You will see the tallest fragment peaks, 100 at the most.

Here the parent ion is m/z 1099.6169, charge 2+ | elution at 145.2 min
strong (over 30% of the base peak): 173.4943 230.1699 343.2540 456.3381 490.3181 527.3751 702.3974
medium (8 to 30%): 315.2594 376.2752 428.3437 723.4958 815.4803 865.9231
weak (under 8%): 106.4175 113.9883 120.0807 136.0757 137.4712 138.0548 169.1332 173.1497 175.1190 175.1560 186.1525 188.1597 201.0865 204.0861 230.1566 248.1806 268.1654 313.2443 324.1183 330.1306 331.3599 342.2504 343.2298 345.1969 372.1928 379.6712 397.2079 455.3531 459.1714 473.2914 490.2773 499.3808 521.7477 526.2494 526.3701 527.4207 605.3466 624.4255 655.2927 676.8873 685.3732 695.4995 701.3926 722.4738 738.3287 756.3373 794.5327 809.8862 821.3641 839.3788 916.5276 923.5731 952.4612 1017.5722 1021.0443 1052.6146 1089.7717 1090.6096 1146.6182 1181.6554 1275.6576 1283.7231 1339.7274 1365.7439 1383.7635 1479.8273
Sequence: [TMT6plex]-LIAPVAEEETTIPN[Deamidated]NK[TMT6plex] [99%]
Molecular formula: C92[13C]8H166N20[15N]2O32
Calculated monoisotopic mass: 2197.2248 Da
Error: -2.5 ppm
Explained intensity: 79%
Measured neutral mass: 2197.219 Da
Order not fixed by the main ion series: none
Fragment matches:
m/z 201.0865: int AE
m/z 230.1699: whole tag
m/z 268.1654: int APV
m/z 315.2594: a1
m/z 330.1306: int AEE
m/z 343.2540: b1
m/z 376.2752: y1
m/z 397.2079: int PVAE
m/z 428.3437: a2
m/z 456.3381: b2
m/z 459.1714: int AEEE
m/z 473.2914: y2-NH3
m/z 490.3181: y2
m/z 499.3808: a3
m/z 526.2494: int PVAEE
m/z 527.3751: b3
m/z 605.3466: y3
m/z 624.4255: b4
m/z 655.2927: int PVAEEE
m/z 685.3732: y4-NH3
m/z 695.4995: a5
m/z 702.3974: y4
m/z 723.4958: b5
m/z 794.5327: b6
m/z 815.4803: y5
m/z 916.5276: y6
m/z 923.5731: b7
m/z 1017.5722: y7
m/z 1052.6146: b8
m/z 1090.6096: precursor-H2O(2+)
m/z 1146.6182: y8
m/z 1181.6554: b9
m/z 1275.6576: y9
m/z 1365.7439: b11-H2O
m/z 1383.7635: b11

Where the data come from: The sample derives from Sus scrofa domesticus. Sample details: strain: Large White; material: myocardial tissue. Cleavage enzyme: trypsin. Spectra from Orbitrap Fusion, fragmentation method HCD.